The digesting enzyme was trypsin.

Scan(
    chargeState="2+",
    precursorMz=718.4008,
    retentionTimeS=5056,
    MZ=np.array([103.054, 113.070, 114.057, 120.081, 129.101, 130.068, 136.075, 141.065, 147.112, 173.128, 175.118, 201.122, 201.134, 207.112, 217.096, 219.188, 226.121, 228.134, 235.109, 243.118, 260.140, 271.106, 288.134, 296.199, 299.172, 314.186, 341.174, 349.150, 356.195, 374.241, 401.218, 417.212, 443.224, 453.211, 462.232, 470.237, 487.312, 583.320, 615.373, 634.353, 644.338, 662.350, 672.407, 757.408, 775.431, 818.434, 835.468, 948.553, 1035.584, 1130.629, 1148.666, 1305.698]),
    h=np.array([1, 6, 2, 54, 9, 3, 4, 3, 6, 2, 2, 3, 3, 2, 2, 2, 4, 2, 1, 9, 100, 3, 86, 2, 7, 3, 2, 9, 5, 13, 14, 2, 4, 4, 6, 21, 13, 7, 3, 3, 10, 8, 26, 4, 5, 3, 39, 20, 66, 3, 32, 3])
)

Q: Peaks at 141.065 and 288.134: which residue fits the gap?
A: The separation is 147.069, consistent with phenylalanine (F) at residue mass 147.068.

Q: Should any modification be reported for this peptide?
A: The answer is yes: an acetaldehyde adduct on the N-terminus.

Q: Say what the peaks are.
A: y1 +K (147.112); y3 +LN (374.241); y6 +GQL (672.407); y7 +Y (835.468); y8 +L (948.553); y9 +S (1035.584); y10 +L (1148.666); b1 +(+26)-N (141.065); b2 +F (288.134); b3 +L (401.218); y1-H2O (129.101); y7-NH3 (818.434); b2-NH3 (271.106); b4-H2O (470.237); b5-H2O (583.320); a1 (113.070); a2 (260.140); int LS-CO (173.128); int LS (201.122); int LN (228.134); int GQL (299.172); int YGQ (349.150); int LYGQ (462.232); imm F (120.081); imm Y (136.075)

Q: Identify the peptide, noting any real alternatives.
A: (+26)-NFLSLYGQLLNK (prob. 0.85)

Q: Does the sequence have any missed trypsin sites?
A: There are none.